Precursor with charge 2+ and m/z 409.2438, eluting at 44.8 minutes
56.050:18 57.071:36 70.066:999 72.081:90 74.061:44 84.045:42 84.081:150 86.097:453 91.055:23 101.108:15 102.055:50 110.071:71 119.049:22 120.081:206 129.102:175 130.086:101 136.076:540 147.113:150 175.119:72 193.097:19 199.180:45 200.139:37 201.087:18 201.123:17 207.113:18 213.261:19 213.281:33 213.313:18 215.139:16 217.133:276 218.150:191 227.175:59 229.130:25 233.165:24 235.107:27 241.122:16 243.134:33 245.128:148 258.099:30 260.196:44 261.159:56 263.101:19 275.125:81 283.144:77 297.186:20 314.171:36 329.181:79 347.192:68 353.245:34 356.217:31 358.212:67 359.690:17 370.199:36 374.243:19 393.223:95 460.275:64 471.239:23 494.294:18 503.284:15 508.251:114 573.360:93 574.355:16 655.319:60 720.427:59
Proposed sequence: PFLIEAK (confidence 99%)
PTMs: none | Chemical formula: C40H64N8O10 | Calculated mass: 816.4745 Da | Precursor error: -1.8 ppm | Matched intensity: 68% | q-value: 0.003 | Precursor neutral mass: 816.473 Da | Residues whose order the peaks leave open: none
Assigned peaks:
70.066 Imm-P
84.045 Imm-E-H2O
84.081 Imm-K-NH3
86.097 Imm-L/I
101.108 Imm-K
102.055 Imm-E
120.081 Imm-F
129.102 y1-H2O
130.086 y1-NH3
147.113 y1
199.180 int. LI-CO
200.139 y2-H2O
201.087 int. EA
201.123 y2-NH3
215.139 int. IE-CO
217.133 a2
218.150 y2
227.175 int. LI
233.165 int. FL-CO
243.134 int. IE
245.128 b2
261.159 int. FL
314.171 int. IEA
329.181 y3-H2O
347.192 y3
356.217 int. LIE
358.212 b3
374.243 int. FLI
460.275 y4
503.284 int. FLIE
573.360 y5
720.427 y6

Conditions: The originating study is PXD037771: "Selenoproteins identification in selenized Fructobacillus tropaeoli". Material from Fructobacillus tropaeoli was analysed. Proteolytic enzyme: trypsin. For these measurements the instrument was Q Exactive HF and fragmentation was done by HCD.